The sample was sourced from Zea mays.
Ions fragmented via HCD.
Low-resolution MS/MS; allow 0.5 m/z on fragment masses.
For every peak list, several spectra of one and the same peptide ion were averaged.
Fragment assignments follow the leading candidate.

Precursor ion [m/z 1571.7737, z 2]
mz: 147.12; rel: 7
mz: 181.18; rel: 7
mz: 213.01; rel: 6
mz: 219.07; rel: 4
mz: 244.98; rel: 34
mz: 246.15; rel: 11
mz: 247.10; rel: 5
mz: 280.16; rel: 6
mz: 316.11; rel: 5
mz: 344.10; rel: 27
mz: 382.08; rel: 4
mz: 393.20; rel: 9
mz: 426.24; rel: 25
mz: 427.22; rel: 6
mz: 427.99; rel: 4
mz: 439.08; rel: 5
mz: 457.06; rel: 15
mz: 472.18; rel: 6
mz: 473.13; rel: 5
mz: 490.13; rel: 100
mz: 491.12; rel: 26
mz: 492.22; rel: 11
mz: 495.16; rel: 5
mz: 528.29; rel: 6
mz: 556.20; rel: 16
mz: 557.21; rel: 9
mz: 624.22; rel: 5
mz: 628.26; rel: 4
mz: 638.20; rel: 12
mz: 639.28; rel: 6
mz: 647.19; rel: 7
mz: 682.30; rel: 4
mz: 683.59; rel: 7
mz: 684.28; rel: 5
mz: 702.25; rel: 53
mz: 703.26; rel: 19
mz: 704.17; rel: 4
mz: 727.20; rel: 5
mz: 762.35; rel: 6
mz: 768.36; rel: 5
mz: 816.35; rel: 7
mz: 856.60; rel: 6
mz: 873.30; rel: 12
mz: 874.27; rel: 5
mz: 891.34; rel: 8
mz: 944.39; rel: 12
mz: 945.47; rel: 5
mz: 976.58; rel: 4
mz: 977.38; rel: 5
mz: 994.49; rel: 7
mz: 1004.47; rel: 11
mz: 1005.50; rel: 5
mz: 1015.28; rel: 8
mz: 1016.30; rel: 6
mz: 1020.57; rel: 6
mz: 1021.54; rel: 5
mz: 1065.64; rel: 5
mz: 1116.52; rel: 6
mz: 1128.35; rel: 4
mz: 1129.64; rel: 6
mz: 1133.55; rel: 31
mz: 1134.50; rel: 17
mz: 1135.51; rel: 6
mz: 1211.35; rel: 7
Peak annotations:
147.12,y1
393.20,y3
490.13,y4
702.25,y6
816.35,y7
873.30,y8
944.39,y9
1015.28,y10
1128.35,y11
647.19,b5
762.35,b6
891.34,b7
1004.47,b8
1133.55,b9
472.18,y4-18
684.28,y6-18
1116.52,b9-17
976.58,a8
491.12,y4 13C
703.26,y6 13C
874.27,y8 13C
945.47,y9 13C
1005.50,b8 13C
1016.30,y10 13C
1134.50,b9 13C
Best match: LPLWHDELEPQN[+0.9840]SLLDILAAGNPDPM[+15.9949]VQ (60%); else LPLWHDELEPQ[+0.9840]NSLLDILAAGNPDPM[+15.9949]VQ (30%); else LPLWHDELEPQNSLLDILAAGN[+0.9840]PDPM[+15.9949]VQ (5%)